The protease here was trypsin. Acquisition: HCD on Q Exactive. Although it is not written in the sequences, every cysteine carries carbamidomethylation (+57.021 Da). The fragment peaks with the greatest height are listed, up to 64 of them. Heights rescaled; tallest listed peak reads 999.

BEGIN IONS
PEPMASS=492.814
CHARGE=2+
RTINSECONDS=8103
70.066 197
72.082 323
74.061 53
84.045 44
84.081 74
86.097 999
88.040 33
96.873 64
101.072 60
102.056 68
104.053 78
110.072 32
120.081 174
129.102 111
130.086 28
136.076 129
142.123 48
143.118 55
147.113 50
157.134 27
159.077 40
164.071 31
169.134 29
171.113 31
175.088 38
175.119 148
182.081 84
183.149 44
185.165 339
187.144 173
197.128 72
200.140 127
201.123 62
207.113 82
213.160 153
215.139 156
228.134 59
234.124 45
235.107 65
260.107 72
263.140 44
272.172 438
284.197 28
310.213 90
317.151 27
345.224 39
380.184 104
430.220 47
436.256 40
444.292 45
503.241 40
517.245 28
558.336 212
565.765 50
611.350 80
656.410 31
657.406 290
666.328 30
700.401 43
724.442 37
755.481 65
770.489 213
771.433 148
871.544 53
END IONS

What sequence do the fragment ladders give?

In neutral form, the 2+ precursor at m/z 492.814 has a mass of 983.613 Da.

The y-ion series, read from the C-terminus, with a start of 19.018 (water plus a proton):
y1 175.119: +156.101 = R
y3 345.224: +170.105 = a mass that would fit A + V, or G + L/I
y4 444.292: +99.068 = V
y5 558.336: +114.044 = N
y6 657.406: +99.070 = V
y7 770.489: +113.083 = L/I
y8 871.544: +101.055 = T
Difference between MH+ and the last y ion: 113.08 = L/I

Putting the steps together: LTLVNV{170.105}R. This is not a full sequence. Any L could be I.

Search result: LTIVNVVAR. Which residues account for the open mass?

- VA: calculated 170.106, observed 170.105
Its calculated mass is 983.613 Da, and the precursor gives 983.613.

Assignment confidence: 99%
Peak assignments: 175.119 (y1 +R); 345.224 (y3 +VA); 444.292 (y4 +V); 558.336 (y5 +N); 657.406 (y6 +V); 770.489 (y7 +I); 871.544 (y8 +T); 215.139 (b2 +LT); 197.128 (b2-H2O); 310.213 (b3-H2O); 187.144 (a2); 143.118 (internal VA-CO); 171.113 (internal VA); 185.165 (internal IV-CO); 213.160 (internal IV); 72.082 (imm V); 74.061 (imm T); 86.097 (imm L/I)